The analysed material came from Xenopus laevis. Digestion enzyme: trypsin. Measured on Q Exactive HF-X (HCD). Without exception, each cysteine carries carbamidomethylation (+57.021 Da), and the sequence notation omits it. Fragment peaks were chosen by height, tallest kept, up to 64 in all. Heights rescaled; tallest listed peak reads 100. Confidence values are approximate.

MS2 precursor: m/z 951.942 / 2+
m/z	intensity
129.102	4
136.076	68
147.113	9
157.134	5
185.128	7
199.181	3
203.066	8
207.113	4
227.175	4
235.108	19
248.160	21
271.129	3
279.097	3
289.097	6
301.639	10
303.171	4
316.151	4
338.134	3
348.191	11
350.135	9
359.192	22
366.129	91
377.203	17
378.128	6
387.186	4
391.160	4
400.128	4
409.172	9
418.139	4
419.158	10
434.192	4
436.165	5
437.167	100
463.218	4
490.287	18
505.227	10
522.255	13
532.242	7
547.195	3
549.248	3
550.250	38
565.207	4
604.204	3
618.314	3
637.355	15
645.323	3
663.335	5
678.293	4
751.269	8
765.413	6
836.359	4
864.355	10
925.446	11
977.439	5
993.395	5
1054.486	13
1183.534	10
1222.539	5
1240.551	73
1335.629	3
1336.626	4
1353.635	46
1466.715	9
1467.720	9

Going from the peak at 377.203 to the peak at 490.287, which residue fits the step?
A gap of 113.084 fits leucine or isoleucine (L/I), residue mass 113.084.

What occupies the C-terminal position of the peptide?
Lysine, i.e. K.

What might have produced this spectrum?
SDYAILGEECQFIETK, probability 0.99

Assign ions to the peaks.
{"y(1)": 147.113, "y(2)": 248.160, "y(3)": 377.203, "y(4)": 490.287, "y(5)": 637.355, "y(6)": 765.413, "y(7)": 925.446, "y(8)": 1054.486, "y(9)": 1183.534, "y(10)": 1240.551, "y(11)": 1353.635, "y(12)": 1466.715, "b(2)": 203.066, "b(3)": 366.129, "b(4)": 437.167, "b(5)": 550.250, "b(6)": 663.335, "y(1)-18": 129.102, "y(3)-18": 359.192, "y(10)-18": 1222.539, "y(11)-18": 1335.629, "b(4)-18": 419.158, "b(5)-18": 532.242, "b(6)-18": 645.323, "a(3)": 338.134, "a(4)": 409.172, "a(5)": 522.255, "int. AI-28": 157.134, "int. AI": 185.128, "int. IL-28": 199.181, "int. YA-28": 207.113, "int. IL": 227.175, "int. YA": 235.108, "int. DY": 279.097, "int. CQ": 289.097, "int. YAI": 348.191, "int. DYA": 350.135, "int. ECQ-18": 400.128, "int. ECQ": 418.139, "int. CQF": 436.165, "int. DYAI": 463.218, "int. CQFI": 549.248, "int. ECQF": 565.207, "Y immonium": 136.076, "y(11)-18 isotope": 1336.626, "y(12) isotope": 1467.720}

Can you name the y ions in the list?
y1, y2, y3, y4, y5, y6, y7, y8, y9, y10, y11 and y12.

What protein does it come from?
T-kininogen 1 isoform X1 (kng1.S, A0A8J1KTU5), residues 322 to 337.

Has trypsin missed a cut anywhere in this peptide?
No missed cleavages.

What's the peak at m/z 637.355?
You are looking at y(5) at m/z 637.355, which corresponds to the last 5 residues (FIETK), charge 1+.